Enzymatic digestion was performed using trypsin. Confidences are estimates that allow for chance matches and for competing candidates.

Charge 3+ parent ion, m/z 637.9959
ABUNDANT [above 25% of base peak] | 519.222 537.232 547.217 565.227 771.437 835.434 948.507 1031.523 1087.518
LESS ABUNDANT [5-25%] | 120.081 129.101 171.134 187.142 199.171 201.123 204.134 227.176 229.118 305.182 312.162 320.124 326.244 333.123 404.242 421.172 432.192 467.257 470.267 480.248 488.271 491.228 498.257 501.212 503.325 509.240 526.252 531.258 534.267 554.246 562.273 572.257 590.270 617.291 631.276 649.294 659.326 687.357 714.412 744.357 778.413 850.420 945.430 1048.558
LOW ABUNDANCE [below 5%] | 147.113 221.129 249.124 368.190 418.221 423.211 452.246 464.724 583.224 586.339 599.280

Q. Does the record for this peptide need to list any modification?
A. Yes, it has oxidation on M14.

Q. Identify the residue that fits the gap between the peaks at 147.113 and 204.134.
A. The gap comes to 57.021. The residue that fits is glycine (G), residue mass 57.021.

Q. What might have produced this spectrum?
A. IDTFGDLTTIGGAM[Oxidation]VVTGK
P(correct): 0.99
Other candidates: none

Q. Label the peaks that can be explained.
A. F immonium = 120.081, y1-H2O = 129.101, y1 = 147.113, a2 = 201.123, y2 = 204.134, b2 = 229.118, y3 = 305.182, internal-FGD = 320.124, internal-GGAM[Oxidation] = 333.123, y9 2+ = 418.221, internal-DTFG = 421.172, b6-H2O = 631.276, y8-CH4SO = 714.412, b7-H2O = 744.357, y9-CH4SO = 771.437, y8 = 778.413, y9 = 835.434
Looks chimeric with: LLVVYPWTQR, charge 2, m/z 637.87; its peaks: b2 = 227.176, b3 = 326.244, y5 = 687.357, y6 = 850.420, y8 = 1048.558